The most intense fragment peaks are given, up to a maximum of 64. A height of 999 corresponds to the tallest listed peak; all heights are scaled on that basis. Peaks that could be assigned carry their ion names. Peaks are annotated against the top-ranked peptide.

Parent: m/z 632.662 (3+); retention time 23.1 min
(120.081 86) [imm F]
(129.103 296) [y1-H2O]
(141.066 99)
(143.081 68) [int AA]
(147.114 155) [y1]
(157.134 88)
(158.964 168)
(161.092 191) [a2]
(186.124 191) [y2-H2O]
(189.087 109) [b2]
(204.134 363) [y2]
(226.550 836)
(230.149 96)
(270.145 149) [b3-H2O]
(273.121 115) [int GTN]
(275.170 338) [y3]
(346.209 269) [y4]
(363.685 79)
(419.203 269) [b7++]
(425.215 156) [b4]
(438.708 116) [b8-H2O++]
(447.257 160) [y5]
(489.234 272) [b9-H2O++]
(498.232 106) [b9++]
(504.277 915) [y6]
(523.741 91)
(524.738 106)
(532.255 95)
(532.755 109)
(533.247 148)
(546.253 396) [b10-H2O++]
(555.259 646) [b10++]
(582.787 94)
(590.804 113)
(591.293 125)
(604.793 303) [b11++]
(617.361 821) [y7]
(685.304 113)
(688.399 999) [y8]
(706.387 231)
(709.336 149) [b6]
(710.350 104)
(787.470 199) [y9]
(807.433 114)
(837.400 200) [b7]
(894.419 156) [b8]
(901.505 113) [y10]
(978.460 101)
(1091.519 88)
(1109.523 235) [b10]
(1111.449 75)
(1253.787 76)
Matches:
  TSVHHFQGTNVALGTAAGK (firm)
Modified residues: none; Molecular formula: C82H130N26O26; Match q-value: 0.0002; Observed mass: 1894.964 Da

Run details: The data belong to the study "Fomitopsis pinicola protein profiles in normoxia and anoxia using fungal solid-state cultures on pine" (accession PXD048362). The sample comes from Fomitopsis pinicola. The protease used was trypsin. Measurements were performed with Orbitrap Exploris 480 as the instrument.